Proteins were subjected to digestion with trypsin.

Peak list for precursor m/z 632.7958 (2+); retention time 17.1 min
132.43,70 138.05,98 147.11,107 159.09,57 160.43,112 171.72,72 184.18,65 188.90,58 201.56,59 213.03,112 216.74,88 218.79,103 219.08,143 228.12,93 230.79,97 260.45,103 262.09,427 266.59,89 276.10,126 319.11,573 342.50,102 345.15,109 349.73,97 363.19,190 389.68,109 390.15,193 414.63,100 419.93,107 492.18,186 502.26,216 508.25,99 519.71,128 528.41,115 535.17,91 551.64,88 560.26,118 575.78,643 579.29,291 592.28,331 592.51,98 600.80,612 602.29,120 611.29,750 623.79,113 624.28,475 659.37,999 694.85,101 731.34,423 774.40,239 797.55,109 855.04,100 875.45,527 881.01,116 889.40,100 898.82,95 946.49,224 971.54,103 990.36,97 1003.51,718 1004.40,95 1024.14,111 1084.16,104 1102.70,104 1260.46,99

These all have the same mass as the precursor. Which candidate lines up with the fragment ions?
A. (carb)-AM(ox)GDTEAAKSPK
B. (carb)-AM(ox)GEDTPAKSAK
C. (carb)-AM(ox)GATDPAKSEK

C, i.e. (carb)-AM(ox)GATDPAKSEK.

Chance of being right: 90%
Labelled peaks: 147.11: y1; 363.19: y3; 659.37: y6; 774.40: y7; 875.45: y8; 946.49: y9; 1003.51: y10; 502.26: y10 2+; 575.78: y11 2+; 262.09: b2; 319.11: b3; 390.15: b4; 600.80: p-CH4SO 2+; 623.79: p-H2O 2+; 624.28: p-NH3 2+; 276.10: internal-M(ox)GA